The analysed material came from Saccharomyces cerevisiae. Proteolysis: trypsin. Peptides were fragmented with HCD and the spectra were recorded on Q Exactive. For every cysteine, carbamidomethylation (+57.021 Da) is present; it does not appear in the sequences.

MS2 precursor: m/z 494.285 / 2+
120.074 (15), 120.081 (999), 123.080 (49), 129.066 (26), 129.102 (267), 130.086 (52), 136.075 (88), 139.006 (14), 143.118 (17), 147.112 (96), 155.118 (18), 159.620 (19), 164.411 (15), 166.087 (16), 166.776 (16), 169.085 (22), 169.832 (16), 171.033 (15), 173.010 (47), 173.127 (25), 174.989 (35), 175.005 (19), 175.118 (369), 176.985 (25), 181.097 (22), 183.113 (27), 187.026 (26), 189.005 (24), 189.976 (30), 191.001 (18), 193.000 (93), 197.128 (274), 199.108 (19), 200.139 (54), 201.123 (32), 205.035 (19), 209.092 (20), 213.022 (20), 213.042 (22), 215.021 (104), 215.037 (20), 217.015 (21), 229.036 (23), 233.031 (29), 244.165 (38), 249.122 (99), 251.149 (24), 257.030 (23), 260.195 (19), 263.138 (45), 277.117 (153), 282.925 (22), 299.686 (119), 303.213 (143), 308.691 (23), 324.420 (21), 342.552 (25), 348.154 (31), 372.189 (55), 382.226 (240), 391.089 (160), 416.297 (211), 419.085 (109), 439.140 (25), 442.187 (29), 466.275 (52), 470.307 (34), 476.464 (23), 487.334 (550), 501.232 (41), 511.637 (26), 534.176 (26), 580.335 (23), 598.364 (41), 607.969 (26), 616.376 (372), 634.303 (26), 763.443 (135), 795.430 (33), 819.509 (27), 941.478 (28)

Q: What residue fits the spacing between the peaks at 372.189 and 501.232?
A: The distance between the peaks is 129.043, which fits the residue mass of glutamate (E), 129.043.

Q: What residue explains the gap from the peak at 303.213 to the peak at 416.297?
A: A residue mass of 113.084, that of leucine or isoleucine (L/I), matches the observed gap of 113.084.

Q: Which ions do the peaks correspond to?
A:
y1 +R	175.12
y2 +K	303.21
y3 +L	416.30
y4 +A	487.33
y5 +E	616.38
y5++	308.69
y6 +F	763.44
y6++	382.23
b3 +[Gln->pyro-Glu]-QIF	372.19
b4 +E	501.23
y4-NH3	470.31
y5-H2O	598.36
y5-H2O++	299.69
b7-H2O	795.43
a2	197.13
internal FE-CO	249.12
internal FE	277.12
internal FEA	348.15
imm(F)	120.08

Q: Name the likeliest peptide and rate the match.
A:
- [Gln->pyro-Glu]-QIFEALKR: 0.99

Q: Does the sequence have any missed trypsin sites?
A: No cut occurred after K7, so the count is 1.

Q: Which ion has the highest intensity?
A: m/z 120.081 = imm(F); the immonium ion of phenylalanine.

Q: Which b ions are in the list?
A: b3 and b4.

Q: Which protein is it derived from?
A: ATP-dependent bile acid permease (YBT1, P32386), residues 1486 to 1493.